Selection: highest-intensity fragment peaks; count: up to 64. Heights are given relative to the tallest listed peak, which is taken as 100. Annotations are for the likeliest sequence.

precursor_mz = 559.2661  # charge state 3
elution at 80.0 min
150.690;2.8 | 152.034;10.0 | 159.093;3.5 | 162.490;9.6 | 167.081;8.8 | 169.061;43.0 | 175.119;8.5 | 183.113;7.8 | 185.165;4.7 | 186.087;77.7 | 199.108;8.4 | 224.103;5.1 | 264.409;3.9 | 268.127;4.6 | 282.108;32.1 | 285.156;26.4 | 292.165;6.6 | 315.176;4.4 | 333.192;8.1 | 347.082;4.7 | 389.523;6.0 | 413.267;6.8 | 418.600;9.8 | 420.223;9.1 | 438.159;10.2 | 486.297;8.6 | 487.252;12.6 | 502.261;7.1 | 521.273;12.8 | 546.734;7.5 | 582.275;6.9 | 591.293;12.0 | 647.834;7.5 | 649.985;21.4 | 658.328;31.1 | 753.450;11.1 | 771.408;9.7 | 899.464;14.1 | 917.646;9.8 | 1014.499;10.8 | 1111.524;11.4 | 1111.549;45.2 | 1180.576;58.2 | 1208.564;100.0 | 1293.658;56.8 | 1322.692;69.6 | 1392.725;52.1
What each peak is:
mz,ion
333.192,y2
420.223,y3
521.273,y4
658.328,y5
771.408,y6
899.464,y7
1014.499,y8
1111.549,y9
186.087,b2
285.156,b3
1180.576,y10-H3PO4
1293.658,y11-H3PO4
1392.725,y12-H3PO4
169.061,b2-NH3
268.127,b3-NH3
159.093,imm W
Putative peptide: GQVIS(ph)PDQLHTSWK
Assignment confidence: 99%
Chemical formula: C71H111N20O25P | Calculated mass: 1674.7767 Da | Bond coverage: 10 of 13 | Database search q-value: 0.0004 | Observed mass: 1674.776 Da | Order not fixed by the main ion series: G1-Q2, I4-S5, W13-K14

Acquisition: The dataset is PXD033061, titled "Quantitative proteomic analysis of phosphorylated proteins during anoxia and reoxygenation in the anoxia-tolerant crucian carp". The specimen is from Carassius carassius. Sample details: material: brain; extract: phosphopeptides (TiO2 enrichment). Peptides were produced with trypsin as the protease. MS/MS acquired on Q Exactive.